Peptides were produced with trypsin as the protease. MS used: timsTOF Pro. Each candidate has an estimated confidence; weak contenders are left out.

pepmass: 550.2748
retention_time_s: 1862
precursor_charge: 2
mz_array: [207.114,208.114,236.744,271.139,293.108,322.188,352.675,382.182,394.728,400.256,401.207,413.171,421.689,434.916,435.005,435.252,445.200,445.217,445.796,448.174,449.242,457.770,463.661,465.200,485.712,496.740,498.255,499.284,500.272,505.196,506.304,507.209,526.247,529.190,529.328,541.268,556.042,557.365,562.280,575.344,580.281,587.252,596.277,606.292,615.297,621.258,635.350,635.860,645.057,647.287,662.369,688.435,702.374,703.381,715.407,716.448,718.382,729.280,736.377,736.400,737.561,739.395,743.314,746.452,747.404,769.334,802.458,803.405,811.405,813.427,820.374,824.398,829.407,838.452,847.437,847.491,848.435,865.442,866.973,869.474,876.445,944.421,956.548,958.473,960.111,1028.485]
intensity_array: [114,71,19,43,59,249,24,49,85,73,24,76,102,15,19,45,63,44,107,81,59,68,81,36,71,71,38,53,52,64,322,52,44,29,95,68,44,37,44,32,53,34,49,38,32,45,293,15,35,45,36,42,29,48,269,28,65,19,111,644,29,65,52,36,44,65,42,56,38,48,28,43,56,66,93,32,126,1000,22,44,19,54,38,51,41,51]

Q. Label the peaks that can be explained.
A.
- 207.114: a2
- 322.188: y2
- 465.200: b4
- 506.304: y4
- 541.268: p-H2O++
- 635.350: y5
- 718.382: y6-H2O
- 736.400: y6
- 847.437: y7-H2O
- 865.442: y7

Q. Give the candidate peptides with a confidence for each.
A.
1. AYETEALFR: high, 99%

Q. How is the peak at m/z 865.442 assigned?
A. Ion: y7. m/z: 865.442. Corresponds to the last 7 residues (ETEALFR), charge 1+.

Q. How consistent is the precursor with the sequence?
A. The theoretical m/z is 550.2746, which gives an error of +0.4 ppm.